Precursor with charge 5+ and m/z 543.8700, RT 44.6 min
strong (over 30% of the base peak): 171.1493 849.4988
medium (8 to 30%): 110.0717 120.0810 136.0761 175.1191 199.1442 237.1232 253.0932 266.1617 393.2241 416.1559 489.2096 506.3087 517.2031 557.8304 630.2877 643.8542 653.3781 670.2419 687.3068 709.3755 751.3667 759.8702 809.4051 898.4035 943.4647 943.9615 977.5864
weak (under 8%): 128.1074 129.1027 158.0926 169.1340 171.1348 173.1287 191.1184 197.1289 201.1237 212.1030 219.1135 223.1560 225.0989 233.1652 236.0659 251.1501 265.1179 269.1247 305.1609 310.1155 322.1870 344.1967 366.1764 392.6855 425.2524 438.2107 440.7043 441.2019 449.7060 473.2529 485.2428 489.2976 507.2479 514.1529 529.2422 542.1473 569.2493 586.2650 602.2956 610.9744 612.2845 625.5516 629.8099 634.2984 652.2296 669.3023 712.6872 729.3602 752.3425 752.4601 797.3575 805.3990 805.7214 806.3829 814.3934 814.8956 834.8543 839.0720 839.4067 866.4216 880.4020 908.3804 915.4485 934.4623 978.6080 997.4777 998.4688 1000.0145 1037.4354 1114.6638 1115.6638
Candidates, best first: {"[Acetyl]-VTYDHIGPNVC[Carbamidomethyl]MGDHKPVFLAFR": 0.99}
Mods: acetylation on the N-terminus and carbamidomethylation on C11; Error: +1.4 ppm; Intensity explained: 42%; Bond coverage: 10 of 22; Protein match: Inositol polyphosphate-5-phosphatase A (INPP5A, Q14642); Position in protein: 371-393; Stretches of unproven order: V1-C11, G13-D14, P17-V18
Assigned peaks: y7 at 849.4988, y3 at 393.2241, imm. H at 110.0717, y5 at 653.3781, y4 at 506.3087, y9++ at 557.8304, internal-YDH at 416.1559, imm. F at 120.0810, internal-TYDH at 517.2031, y8 at 977.5864, y12++ at 709.3755, imm. Y at 136.0761, y1 at 175.1191, y11++ at 643.8542, y2 at 322.1870, y8++ at 489.2976, internal-DHI at 366.1764, y7++ at 425.2524, y2-NH3 at 305.1609, internal-PVF at 344.1967, internal-YDHI at 529.2422, internal-GDHK at 438.2107, internal-GDH at 310.1155, internal-GPN at 269.1247, y12+++ at 473.2529, y1-NH3 at 158.0926

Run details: Sample: Homo sapiens. The method of fragmentation was HCD.